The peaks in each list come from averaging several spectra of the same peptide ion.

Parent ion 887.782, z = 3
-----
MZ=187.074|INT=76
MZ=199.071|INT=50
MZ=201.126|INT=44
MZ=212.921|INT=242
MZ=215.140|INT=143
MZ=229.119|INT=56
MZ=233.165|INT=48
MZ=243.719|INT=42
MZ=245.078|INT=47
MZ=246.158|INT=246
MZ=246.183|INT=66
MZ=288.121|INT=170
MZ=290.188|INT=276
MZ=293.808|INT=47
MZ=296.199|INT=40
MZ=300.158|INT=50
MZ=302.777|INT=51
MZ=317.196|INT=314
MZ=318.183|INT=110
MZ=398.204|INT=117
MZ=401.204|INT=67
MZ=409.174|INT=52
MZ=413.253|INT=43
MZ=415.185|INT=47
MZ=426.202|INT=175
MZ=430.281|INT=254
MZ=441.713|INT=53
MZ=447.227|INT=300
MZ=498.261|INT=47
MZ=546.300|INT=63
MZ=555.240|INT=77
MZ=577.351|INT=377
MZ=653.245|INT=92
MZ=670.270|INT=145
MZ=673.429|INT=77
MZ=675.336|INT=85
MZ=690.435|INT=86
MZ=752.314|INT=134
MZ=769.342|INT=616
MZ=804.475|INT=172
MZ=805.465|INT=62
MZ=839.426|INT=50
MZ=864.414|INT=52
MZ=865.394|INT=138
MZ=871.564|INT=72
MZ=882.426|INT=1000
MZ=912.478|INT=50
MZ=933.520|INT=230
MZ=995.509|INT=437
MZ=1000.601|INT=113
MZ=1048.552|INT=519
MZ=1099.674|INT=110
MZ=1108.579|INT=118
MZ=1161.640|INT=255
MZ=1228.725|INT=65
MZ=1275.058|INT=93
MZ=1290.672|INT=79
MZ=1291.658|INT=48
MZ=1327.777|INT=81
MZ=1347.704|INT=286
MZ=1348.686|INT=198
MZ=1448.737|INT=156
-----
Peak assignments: 246.16 y2, 317.20 y3, 430.28 y4, 577.35 y5, 690.44 y6, 804.48 y7, 933.52 y8, 1048.55 y9, 1161.64 y10, 1290.67 y11, 1347.70 y12, 1448.74 y13, 413.25 y4-NH3, 288.12 internal TGE, 300.16 internal GEL, 401.20 internal ITGE, 415.19 internal GELD, 805.47 y7+i, 1291.66 y11+i, 1348.69 y12+i
First choice: [+100.0160]-DMALEDVLIITGELDENLFLAAR
Posterior probability: 99%
PTMs: succinylation on the N-terminus; Explained intensity: 39%; Backbone bonds with an ion: 12 of 22; Protein match: Large ribosomal subunit protein uL4 (rplD, P60723); Position in protein: 140-162; Organism: Escherichia coli

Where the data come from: The sample was obtained from Escherichia coli. These are HCD spectra.